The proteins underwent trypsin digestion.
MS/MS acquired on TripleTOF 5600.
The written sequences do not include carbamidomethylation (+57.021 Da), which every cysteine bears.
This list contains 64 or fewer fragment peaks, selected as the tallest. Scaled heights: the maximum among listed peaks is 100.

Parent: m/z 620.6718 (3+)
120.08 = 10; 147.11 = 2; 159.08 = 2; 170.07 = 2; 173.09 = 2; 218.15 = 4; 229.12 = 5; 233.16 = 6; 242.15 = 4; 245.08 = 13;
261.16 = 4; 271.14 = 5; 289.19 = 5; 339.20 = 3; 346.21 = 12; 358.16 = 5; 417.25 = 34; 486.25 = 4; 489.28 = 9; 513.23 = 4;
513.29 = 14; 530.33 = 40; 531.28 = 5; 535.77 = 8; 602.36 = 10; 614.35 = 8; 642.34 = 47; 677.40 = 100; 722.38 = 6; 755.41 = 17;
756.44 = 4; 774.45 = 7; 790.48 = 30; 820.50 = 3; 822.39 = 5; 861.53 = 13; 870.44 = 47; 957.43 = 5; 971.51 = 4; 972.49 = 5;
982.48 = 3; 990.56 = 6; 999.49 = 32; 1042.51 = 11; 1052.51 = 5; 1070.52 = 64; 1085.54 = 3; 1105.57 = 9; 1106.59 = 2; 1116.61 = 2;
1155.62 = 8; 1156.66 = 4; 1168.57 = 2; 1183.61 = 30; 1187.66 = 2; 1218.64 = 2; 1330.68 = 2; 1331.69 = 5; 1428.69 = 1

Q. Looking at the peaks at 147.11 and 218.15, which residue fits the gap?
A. It works out to 71.04, which fits alanine (A) (residue mass 71.04).

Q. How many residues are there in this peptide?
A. Residues: 17.

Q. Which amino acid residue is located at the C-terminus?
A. Lysine, written K.

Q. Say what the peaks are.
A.
m/z 147.11: y1+
m/z 218.15: y2+
m/z 346.21: y4+
m/z 417.25: y5+
m/z 530.33: y6+
m/z 677.40: y7+
m/z 339.20: y7++
m/z 790.48: y8+
m/z 861.53: y9+
m/z 990.56: y10+
m/z 513.29: b4+
m/z 642.34: b5+
m/z 755.41: b6+
m/z 870.44: b7+
m/z 999.49: b8+
m/z 1070.52: b9+
m/z 535.77: b9++
m/z 1183.61: b10+
m/z 1330.68: b11+
m/z 722.38: b12++
m/z 1052.51: b9-H2O+
m/z 1155.62: a10+
m/z 229.12: int ID
m/z 233.16: int LF-CO
m/z 242.15: int LAG
m/z 245.08: int DE
m/z 261.16: int LF
m/z 271.14: int AGAA
m/z 120.08: imm(F)

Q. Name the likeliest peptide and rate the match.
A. RWGLEIDEALFLAGAAK (near certain)